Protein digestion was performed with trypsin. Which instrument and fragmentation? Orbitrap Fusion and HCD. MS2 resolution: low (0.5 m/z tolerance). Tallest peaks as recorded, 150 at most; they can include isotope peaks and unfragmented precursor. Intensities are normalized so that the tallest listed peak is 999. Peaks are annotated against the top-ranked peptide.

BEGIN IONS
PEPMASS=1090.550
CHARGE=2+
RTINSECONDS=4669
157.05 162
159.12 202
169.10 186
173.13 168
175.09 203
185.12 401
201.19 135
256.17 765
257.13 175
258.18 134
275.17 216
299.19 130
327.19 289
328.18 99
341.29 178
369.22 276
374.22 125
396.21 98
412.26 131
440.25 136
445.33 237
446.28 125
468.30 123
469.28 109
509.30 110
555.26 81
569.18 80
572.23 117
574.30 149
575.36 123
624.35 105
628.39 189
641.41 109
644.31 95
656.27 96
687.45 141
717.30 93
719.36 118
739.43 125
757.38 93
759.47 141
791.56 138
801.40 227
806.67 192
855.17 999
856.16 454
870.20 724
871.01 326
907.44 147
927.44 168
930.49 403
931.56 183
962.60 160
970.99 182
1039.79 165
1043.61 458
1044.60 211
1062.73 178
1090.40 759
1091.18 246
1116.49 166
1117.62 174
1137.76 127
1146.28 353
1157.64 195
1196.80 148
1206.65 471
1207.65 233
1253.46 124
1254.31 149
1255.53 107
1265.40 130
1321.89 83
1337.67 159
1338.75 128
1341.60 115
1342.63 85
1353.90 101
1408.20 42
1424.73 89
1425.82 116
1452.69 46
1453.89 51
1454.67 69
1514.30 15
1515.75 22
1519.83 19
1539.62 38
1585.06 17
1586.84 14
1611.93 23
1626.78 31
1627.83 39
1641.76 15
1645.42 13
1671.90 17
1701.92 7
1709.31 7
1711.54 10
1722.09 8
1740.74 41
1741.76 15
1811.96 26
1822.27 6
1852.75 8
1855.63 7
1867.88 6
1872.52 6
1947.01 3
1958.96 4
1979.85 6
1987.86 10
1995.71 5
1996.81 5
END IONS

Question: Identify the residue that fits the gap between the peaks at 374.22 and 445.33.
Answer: Gap 71.11: alanine (A), residue mass 71.04.

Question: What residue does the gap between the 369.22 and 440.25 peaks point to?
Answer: With a residue mass of 71.04, alanine (A) matches the gap of 71.03.

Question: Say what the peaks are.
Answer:
mz,ion
157.05,a2
185.12,b2
256.17,b3
275.17,y2
341.29,a4
369.22,b4
374.22,y3
412.26,a5
440.25,b5
445.33,y4
574.30,y5
624.35,b7-NH3
641.41,b7
687.45,y6
739.43,b8-NH3
801.40,y7
930.49,y8
931.56,y8 iso1
1043.61,y9
1044.60,y9 iso1
1206.65,y10
1207.65,y10 iso1
1337.67,y11
1338.75,y11 iso1
1424.73,y12
1539.62,y13
1626.78,y14
1627.83,y14 iso1
1740.74,y15
1741.76,y15 iso1
1811.96,y16

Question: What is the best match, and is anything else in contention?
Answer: ALALANSDSMYIENLEAVQK
Assignment confidence: secure, 99%

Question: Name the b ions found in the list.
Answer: b2, b3, b4, b5 and b7.